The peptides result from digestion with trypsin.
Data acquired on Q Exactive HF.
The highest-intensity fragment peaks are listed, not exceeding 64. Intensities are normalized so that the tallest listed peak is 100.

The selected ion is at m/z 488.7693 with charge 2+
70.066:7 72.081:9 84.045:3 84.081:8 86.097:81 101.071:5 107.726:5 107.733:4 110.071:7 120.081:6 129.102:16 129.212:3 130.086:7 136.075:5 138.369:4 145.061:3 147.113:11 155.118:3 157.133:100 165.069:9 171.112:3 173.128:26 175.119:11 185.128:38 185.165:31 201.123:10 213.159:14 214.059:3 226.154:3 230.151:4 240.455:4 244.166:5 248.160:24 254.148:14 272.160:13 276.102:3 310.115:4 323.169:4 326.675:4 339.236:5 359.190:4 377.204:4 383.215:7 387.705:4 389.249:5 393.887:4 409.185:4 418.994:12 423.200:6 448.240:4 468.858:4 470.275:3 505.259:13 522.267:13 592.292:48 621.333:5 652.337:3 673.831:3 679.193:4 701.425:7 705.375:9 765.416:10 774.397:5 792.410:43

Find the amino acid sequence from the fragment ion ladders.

In neutral form, the 2+ precursor at m/z 488.7693 has a mass of 975.524 Da.

y series read C-terminus first; origin at water plus a proton (19.018):
y1 147.113: +128.095 = K
y2 248.160: +101.047 = T
y3 377.204: +129.044 = E
y4 448.240: +71.036 = A
y5 505.259: +57.019 = G
y6 592.292: +87.033 = S
y7 705.375: +113.083 = L/I
y8 792.410: +87.035 = S
Final y -> MH+: 184.12 = a mass that would fit A + L/I

For the b series, read from the N-terminus and start from a proton (1.007):
b2 185.128: +184.121 = a mass that would fit A + L/I
b3 272.160: +87.032 = S

The steps fix [gap 184.121]SLSGAETK, where a mass stands for residues that they leave open. I and L are not distinguished.

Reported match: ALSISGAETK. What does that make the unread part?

184.121 = AL (calculated 184.121)
Total: 975.524 Da calculated, 975.524 Da from the precursor.

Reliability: 99%
Explained peaks:
84.045: Imm-E-H2O
84.081: Imm-K-NH3
86.097: Imm-L/I
129.102: y1-H2O
130.086: y1-NH3
145.061: int SG
147.113: y1
157.133: a2
173.128: int LS-CO
185.128: b2
201.123: int LS
230.151: y2-H2O
244.166: a3
248.160: y2
254.148: b3-H2O
272.160: b3
359.190: y3-H2O
377.204: y3
387.705: y8-H2O(2+)
448.240: y4
505.259: y5
592.292: y6
705.375: y7
774.397: y8-H2O
792.410: y8